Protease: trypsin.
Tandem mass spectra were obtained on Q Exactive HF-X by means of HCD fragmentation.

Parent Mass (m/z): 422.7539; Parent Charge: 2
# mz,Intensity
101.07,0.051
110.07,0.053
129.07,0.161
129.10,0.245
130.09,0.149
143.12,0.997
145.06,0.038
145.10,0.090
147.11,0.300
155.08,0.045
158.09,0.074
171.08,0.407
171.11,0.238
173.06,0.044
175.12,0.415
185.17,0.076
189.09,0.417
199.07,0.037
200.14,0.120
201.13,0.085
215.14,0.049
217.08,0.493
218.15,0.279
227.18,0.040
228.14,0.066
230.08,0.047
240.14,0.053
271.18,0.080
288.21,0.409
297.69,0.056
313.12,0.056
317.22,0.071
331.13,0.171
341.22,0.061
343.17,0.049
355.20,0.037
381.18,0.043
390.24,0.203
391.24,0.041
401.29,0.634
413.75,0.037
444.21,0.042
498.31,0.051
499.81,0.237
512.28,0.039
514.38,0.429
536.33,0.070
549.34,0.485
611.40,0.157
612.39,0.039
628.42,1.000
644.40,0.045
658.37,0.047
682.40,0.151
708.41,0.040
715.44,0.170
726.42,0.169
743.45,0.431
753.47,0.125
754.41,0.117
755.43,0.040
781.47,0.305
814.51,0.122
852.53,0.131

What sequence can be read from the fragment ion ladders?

Taking the precursor at m/z 422.7539 with its charge of 2+, we get a neutral mass of 843.493 Da.

y ions in order from the C-terminus, measured from water plus a proton (19.018):
y1 175.12: +156.10 = R
y2 288.21: +113.09 = L/I
y3 401.29: +113.08 = L/I
y4 514.38: +113.09 = L/I
y5 628.42: +114.04 = N
y6 743.45: +115.03 = D
MH+ minus the last y ion: 101.05 = T

b series, reading in from the N-terminus, initial value a proton (1.007):
b2 217.08: +216.07 = a gap (could be D + T, or E + S, in either order)
b3 331.13: +114.05 = N
b4 444.21: +113.08 = L/I
Subtracting water and the last b ion from MH+: 382.28 = a gap, left open

Sequence matched: TDNLILR (theoretical mass 843.481 Da). The mass differences alone cannot distinguish L from I.

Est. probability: 0.99
Explained peaks: 628.42 y5, 401.29 y3, 217.08 b2, 743.45 y6, 514.38 y4, 189.09 a2, 175.12 y1, 288.21 y2, 331.13 b3, 726.42 y6-NH3, 611.40 y5-NH3, 200.14 internal-NL-CO, 271.18 y2-NH3, 158.09 y1-NH3, 228.14 internal-NL, 341.22 internal-NLI, 313.12 b3-H2O, 343.17 internal-DNL, 230.08 internal-DN, 444.21 b4, 227.18 internal-LI, 413.75 precursor-H2O²⁺, 199.07 b2-H2O